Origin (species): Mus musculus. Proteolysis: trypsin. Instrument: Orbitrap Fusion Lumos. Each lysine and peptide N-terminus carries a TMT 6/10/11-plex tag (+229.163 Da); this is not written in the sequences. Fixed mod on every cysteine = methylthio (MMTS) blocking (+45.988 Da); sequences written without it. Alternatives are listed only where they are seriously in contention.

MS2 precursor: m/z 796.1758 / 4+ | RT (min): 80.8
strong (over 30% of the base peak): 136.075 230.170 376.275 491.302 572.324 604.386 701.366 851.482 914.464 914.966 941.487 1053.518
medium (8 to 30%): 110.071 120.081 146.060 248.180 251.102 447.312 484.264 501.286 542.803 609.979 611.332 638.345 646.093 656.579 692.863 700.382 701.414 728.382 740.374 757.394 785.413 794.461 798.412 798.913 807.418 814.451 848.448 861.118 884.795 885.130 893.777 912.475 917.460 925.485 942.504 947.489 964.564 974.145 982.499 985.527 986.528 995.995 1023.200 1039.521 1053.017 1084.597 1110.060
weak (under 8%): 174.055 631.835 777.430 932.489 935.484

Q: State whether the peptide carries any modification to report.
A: Yes, modified as follows: oxidation to kynurenine on W21.

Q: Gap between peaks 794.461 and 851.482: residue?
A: A residue mass of 57.021, that of glycine (G), matches the observed gap of 57.021.

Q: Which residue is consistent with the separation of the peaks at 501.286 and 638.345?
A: The difference is 137.059, which corresponds to histidine (H), residue mass 137.059.

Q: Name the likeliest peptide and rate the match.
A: AEAHFSLVHYAGTVDYNIIGW(+3.99)LDK (prob. 90%)

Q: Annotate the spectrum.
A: {"376.275": "y1 +K", "491.302": "y2 +D", "604.386": "y3 +L", "794.461": "y4 +W(+3.99)", "851.482": "y5 +G", "964.564": "y6 +I", "501.286": "b3 +AEA", "638.345": "b4 +H", "785.413": "b5 +F", "985.527": "b7 +SL", "1084.597": "b8 +V", "542.803": "b8++", "611.332": "b9++ +H", "692.863": "b10++ +Y", "728.382": "b11++ +A", "807.418": "b13++ +GT", "914.464": "b15++ +VD", "609.979": "b15+++", "995.995": "b16++ +Y", "1053.017": "b17++ +N", "777.430": "y4-NH3", "484.264": "b7-H2O++", "798.412": "b13-H2O++", "110.071": "immonium H", "120.081": "immonium F", "136.075": "immonium Y", "230.170": "tag ion", "798.913": "b13-H2O++ isotope", "914.966": "b15++ isotope"}